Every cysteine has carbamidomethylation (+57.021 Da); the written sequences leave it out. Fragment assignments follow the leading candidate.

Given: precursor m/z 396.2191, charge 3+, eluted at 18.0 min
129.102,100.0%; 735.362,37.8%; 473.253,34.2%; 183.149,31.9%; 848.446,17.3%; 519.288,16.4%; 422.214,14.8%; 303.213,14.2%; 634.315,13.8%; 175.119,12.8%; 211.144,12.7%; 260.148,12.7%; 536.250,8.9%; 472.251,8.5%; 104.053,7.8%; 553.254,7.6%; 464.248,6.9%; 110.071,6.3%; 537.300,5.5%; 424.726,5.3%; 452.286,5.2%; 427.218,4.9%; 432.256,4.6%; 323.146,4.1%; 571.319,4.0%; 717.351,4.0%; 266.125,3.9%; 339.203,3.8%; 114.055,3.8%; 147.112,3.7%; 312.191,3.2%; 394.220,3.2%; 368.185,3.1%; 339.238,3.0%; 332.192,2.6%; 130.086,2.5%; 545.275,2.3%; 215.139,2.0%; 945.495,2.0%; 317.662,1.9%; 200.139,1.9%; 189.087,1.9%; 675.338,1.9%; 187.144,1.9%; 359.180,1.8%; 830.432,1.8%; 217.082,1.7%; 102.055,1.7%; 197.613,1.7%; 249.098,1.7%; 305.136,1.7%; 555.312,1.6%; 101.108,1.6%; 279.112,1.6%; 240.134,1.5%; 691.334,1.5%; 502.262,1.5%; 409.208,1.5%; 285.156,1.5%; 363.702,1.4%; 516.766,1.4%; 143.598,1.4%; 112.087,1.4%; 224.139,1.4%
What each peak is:
101.11 → K immonium
102.06 → E immonium
112.09 → R-NH3 immonium
114.06 → b1
143.60 → y2-NH3++
175.12 → y1
183.15 → internal PL-CO
187.14 → internal LT-CO
189.09 → internal TD-CO
211.14 → internal PL
215.14 → internal LT
217.08 → internal TD
224.14 → b2-H2O
260.15 → y4++
303.21 → y2
312.19 → internal PLT
317.66 → y5++
339.20 → b3
339.24 → internal KPL
359.18 → y6-H2O++
368.19 → y6++
424.73 → y7++
427.22 → internal PLTD
432.26 → y3
452.29 → b4
464.25 → y8-H2O++
473.25 → y8++
502.26 → y4-NH3
519.29 → y4
537.30 → y9++
634.32 → y5
717.35 → y6-H2O
735.36 → y6
830.43 → y7-H2O
848.45 → y7
945.50 → y8
Call: (+42.01)-AKPLTDSEKR (99%)
Molecular formula: C50H87N15O18
Mass error: +0.1 ppm
Bonds covered: 9 of 9
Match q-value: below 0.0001
Protein: Glycogen phosphorylase, brain form (PYGB, P11216)
Observed mass: 1185.635 Da

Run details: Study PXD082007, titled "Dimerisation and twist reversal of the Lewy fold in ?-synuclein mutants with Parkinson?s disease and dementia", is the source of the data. Organism(s): Homo sapiens. Sample details: material: brain; extract: sarkosyl-insoluble fraction; clinical group: Parkinson's disease; method: label-free LC-MS/MS, Q Exactive Plus. Digestion protease: trypsin. Fragmented by HCD.